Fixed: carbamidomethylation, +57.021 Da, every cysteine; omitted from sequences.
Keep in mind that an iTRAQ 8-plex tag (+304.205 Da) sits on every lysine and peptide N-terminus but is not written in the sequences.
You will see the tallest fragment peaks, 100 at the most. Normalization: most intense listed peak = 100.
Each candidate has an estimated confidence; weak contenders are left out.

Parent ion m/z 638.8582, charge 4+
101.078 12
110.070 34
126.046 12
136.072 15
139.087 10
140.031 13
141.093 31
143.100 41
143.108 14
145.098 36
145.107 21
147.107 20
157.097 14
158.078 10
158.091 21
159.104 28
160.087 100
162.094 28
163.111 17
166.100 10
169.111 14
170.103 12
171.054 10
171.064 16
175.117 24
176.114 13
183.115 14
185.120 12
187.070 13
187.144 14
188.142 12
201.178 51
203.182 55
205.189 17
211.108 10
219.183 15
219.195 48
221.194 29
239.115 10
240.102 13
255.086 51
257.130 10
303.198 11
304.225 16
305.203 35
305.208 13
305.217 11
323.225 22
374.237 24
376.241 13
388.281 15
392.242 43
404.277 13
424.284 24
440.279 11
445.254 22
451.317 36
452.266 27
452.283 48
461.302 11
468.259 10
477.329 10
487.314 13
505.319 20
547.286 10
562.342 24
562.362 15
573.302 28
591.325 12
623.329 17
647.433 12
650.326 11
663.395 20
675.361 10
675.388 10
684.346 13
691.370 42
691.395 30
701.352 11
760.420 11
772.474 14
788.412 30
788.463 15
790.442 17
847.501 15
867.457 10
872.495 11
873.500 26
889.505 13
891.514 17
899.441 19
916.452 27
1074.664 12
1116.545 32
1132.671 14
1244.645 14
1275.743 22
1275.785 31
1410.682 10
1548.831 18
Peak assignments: 158.09 y1-NH3, 175.12 y1, 305.21 whole tag, 392.24 b1, 445.25 y4, 477.33 a2, 487.31 b2-H2O, 505.32 b2, 562.34 b3, 573.30 y5, 663.40 a4, 684.35 y6-NH3, 691.40 b4, 701.35 y6, 788.41 y7, 790.44 b5, 873.50 b6-H2O, 891.51 b6, 899.44 y8-NH3, 916.45 y8, 1116.55 y10, 1548.83 y11
Ranking:
1. SIGEVTLKAEQSQQQAAR - 0.99
PTMs: only the fixed ones; Theoretical neutral mass: 2551.4179 Da; Explained intensity: 23%; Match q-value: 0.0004; From protein: CAP-Gly domain-containing linker protein 1 (Clip1, Q922J3); Protein positions: 931-948; Measured neutral mass: 2551.404 Da; Residues the ladder does not order: A9-E10, Q15-A17

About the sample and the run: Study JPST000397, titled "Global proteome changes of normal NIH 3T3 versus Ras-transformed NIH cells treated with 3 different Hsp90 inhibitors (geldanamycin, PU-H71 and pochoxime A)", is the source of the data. The sample analysed here came from Mus musculus. Digest: trypsin. These spectra were measured on TripleTOF 5600.